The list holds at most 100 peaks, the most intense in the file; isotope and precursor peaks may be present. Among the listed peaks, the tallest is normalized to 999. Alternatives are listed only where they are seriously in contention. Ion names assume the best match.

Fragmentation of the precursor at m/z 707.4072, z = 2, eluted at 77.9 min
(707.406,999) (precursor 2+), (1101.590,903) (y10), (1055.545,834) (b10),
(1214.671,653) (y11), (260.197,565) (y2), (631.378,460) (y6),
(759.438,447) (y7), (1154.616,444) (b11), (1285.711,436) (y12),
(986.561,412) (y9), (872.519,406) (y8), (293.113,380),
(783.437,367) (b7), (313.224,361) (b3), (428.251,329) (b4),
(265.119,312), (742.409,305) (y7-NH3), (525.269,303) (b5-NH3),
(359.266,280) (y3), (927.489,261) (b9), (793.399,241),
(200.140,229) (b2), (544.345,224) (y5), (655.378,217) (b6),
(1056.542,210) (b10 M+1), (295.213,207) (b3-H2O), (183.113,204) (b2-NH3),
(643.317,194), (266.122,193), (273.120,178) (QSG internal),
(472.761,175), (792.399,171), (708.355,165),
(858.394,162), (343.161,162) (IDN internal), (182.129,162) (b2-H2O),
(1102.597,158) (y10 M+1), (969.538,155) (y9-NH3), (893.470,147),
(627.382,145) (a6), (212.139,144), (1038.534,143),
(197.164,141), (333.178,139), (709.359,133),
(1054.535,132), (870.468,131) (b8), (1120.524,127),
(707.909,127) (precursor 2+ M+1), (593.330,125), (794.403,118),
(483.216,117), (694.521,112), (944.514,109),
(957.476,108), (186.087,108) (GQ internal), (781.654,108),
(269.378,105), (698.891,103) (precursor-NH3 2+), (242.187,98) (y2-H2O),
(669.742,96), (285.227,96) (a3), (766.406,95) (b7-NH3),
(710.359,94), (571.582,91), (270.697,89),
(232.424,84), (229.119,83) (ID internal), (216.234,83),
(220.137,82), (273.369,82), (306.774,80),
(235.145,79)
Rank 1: KAIDNLQSGQVLK, probability 99%
Calculated mass: 1412.7987 Da; Precursor error: +0.8 ppm; Share of listed intensity explained: 71%; Source protein: UPF0033 domain-containing protein (CT0847, Q8KE43)

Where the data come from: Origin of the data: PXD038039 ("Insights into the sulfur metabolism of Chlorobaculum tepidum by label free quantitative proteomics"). The origin of the sample is Chlorobaculum tepidum TLS. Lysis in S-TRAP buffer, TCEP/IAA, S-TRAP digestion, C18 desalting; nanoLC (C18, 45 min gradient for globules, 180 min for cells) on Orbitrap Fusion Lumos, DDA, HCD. Sample details: material: whole cell lysate; time: 40 hours post incubation. Enzymatic digestion was performed using trypsin. Precursor fragmentation: HCD.